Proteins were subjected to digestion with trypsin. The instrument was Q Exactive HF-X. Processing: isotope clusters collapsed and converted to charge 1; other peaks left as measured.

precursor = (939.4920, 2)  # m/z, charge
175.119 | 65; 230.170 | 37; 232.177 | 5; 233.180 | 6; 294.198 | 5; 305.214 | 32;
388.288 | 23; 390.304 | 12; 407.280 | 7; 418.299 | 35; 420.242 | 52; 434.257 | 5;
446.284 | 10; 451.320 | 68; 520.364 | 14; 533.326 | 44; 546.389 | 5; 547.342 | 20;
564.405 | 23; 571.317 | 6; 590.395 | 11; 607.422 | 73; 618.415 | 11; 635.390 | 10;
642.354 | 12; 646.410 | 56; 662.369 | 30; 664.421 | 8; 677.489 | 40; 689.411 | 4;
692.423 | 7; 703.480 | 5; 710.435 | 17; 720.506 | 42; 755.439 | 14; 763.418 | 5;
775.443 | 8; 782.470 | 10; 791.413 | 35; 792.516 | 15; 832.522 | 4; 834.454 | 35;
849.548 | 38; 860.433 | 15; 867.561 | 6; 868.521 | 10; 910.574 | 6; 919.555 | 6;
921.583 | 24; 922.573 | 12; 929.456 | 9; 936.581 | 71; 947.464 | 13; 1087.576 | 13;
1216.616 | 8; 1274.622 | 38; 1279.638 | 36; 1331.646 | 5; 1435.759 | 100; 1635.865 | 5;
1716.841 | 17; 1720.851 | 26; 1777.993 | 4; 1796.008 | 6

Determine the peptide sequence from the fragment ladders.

The neutral mass is 1876.969 Da for the 2+ precursor at m/z 939.4920.

y series | from C-terminus | start H2O + H+ (19.018):
y1 175.119: +156.101 = R
y2 607.422: +432.303 = K(+304.21)
y3 720.506: +113.084 = L/I
y4 849.548: +129.042 = E
y5 936.581: +87.033 = S
y6 1087.576: +150.995 = C(+47.98)
y7 1216.616: +129.040 = E
y8 1331.646: +115.030 = D
From the last y ion to the whole peptide (MH+): 546.33 = a mass that would fit E + L/I, after taking off the terminal +304.21

b series read N-terminus first; origin at a proton (1.007):
b1 418.299: +417.292 = L/I with the terminal +304.21
b2 547.342: +129.043 = E
b3 662.369: +115.027 = D
b4 791.413: +129.044 = E

The matched peptide reads [+304.2071]-LEDEC[+47.9847]SELK[+304.2071]R and has a calculated mass of 1876.970 Da. These steps cannot tell L from I.

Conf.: 0.90
Fragment assignments: 175.119 y1; 607.422 y2; 720.506 y3; 849.548 y4; 936.581 y5; 1087.576 y6; 1216.616 y7; 1331.646 y8; 418.299 b1; 547.342 b2; 662.369 b3; 791.413 b4; 590.395 y2-17; 703.480 y3-17; 832.522 y4-17; 919.555 y5-17; 390.304 a1; 763.418 a4; 305.214 tag ion